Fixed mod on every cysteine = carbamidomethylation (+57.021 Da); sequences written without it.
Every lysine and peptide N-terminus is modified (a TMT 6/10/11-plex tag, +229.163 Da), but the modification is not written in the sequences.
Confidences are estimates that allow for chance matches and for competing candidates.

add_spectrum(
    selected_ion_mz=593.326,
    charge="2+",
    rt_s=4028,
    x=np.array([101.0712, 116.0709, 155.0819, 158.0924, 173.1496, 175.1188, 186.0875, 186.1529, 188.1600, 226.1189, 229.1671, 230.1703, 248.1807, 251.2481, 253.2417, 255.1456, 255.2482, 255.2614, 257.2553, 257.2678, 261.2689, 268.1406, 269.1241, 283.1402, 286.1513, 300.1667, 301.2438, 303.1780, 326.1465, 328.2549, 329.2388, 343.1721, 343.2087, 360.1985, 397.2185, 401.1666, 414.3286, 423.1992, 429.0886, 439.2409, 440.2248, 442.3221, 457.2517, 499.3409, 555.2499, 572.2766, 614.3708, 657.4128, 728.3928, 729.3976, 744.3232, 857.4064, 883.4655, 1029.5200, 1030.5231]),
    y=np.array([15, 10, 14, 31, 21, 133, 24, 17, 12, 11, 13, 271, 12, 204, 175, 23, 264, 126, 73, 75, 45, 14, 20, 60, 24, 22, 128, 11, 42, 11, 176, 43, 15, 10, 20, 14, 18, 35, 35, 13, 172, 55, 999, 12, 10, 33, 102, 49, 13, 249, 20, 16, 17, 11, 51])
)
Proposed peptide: VIGDDPGQR [almost certain]
Formula: C47[13C]4H85N14[15N]O17
Calculated monoisotopic mass: 1184.6352 Da
Explained intensity: 65%
Cleavages seen: 8 of 8
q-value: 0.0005
Order not shown by the fragments: none
Fragment matches: 101.0712 = imm(Q); 155.0819 = internal-PG; 158.0924 = y1-17; 175.1188 = y1; 186.0875 = internal-GQ; 230.1703 = intact tag; 283.1402 = internal-PGQ; 286.1513 = y2-17; 301.2438 = a1; 303.1780 = y2; 329.2388 = b1; 343.1721 = y3-17; 360.1985 = y3; 401.1666 = internal-IGDD; 414.3286 = a2; 439.2409 = y4-18; 440.2248 = y4-17; 442.3221 = b2; 457.2517 = y4; 499.3409 = b3; 555.2499 = y5-17; 572.2766 = y5; 614.3708 = b4; 729.3976 = b5; 744.3232 = y7; 857.4064 = y8; 883.4655 = b7

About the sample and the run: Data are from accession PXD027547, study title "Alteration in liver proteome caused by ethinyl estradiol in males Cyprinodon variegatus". The sample under study is from Cyprinodon variegatus. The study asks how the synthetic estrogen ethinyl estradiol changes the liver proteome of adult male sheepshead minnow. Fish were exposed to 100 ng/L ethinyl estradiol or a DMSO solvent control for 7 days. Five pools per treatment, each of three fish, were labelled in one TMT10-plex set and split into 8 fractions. Sample conditions: run type: fraction series; material: liver; sex: male; TMT mix: 5 ethinyl estradiol 100 ng/L pools and 5 solvent control (DMSO) pools; time: 7 days exposure. Protease: trypsin. Tandem mass spectra were obtained on LTQ Orbitrap Elite.